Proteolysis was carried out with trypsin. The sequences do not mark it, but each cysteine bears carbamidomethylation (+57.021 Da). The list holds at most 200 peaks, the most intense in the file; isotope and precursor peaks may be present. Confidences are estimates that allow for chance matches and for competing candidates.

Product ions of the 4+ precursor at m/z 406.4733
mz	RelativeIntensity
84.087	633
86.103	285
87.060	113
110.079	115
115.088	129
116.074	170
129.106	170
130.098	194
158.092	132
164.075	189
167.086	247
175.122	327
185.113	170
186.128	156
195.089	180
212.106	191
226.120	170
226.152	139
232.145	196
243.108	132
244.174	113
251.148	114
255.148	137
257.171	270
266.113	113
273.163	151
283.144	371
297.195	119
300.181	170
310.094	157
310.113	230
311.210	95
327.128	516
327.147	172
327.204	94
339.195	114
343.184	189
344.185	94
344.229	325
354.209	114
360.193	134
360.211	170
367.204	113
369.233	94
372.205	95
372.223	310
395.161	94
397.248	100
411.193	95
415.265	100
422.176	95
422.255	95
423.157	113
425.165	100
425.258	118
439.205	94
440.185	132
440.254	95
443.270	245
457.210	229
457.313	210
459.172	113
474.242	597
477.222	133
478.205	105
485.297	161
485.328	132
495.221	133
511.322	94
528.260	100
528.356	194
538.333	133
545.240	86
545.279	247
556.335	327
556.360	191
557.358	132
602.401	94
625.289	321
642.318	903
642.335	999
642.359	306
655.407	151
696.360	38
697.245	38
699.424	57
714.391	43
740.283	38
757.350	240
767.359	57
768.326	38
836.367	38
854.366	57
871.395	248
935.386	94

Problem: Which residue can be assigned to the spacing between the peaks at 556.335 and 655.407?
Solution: The separation is 99.072, consistent with valine (V) at residue mass 99.068.

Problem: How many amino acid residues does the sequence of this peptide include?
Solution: 16 residues in total.

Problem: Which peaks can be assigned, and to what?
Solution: 175.122 = y1; 232.145 = y2; 360.193 = y3; 474.242 = y4; 545.279 = y5; 642.335 = y6; 757.350 = y7; 871.395 = y8; 372.223 = b4; 485.297 = b5; 556.335 = b6; 655.407 = b7; 696.360 = b14++; 158.092 = y1-NH3; 457.210 = y4-NH3; 528.260 = y5-NH3; 854.366 = y8-NH3; 255.148 = b3-H2O; 354.209 = b4-H2O; 538.333 = b6-H2O; 344.229 = a4; 457.313 = a5; 327.128 = int PND; 411.193 = int PANQ; 495.221 = int PNDPA

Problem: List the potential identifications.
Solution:
  KGSVIAVPNDPANQGR, probability 0.99

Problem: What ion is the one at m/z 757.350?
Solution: At m/z 757.350: y7, corresponding to the last 7 residues (DPANQGR), charge 1+.